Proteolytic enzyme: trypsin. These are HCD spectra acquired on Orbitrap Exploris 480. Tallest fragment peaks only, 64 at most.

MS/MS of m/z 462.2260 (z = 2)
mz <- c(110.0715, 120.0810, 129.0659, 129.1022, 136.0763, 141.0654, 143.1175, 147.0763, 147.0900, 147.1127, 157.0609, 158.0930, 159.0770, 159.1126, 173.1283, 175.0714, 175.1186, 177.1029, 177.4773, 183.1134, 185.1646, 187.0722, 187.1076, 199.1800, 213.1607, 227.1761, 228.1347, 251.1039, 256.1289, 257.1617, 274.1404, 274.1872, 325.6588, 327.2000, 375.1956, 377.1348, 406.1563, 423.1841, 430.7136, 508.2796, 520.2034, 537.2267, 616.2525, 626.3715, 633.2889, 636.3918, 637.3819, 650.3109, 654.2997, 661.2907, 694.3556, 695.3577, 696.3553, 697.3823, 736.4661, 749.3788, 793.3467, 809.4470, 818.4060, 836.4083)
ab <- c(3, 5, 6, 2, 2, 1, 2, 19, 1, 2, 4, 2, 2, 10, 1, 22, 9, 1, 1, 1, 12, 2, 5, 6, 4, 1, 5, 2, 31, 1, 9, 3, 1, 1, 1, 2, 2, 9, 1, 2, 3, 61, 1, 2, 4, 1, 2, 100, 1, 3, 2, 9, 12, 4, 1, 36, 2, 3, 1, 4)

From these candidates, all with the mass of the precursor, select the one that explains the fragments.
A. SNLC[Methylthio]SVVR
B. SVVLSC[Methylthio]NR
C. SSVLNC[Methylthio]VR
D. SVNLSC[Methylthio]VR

Answer: C

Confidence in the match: 0.99
Peaks accounted for:
ion	m/z
y5	650.3109
y4	537.2267
y6	749.3788
b3-H2O	256.1289
b2	175.0714
a2	147.0763
internal-VL-CO	185.1646
internal-SV-CO	159.1126
y1	175.1186
y3	423.1841
b3	274.1404
internal-LN	228.1347
internal-SV	187.1076
y5-NH3	633.2889
y7	836.4083
b2-H2O	157.0609
internal-VL	213.1607
y4-NH3	520.2034
y2	274.1872
y3-NH3	406.1563
y1-NH3	158.0930
y2-NH3	257.1617
y5++	325.6588
y6++	375.1956
y7-H2O	818.4060
internal-VLN	327.2000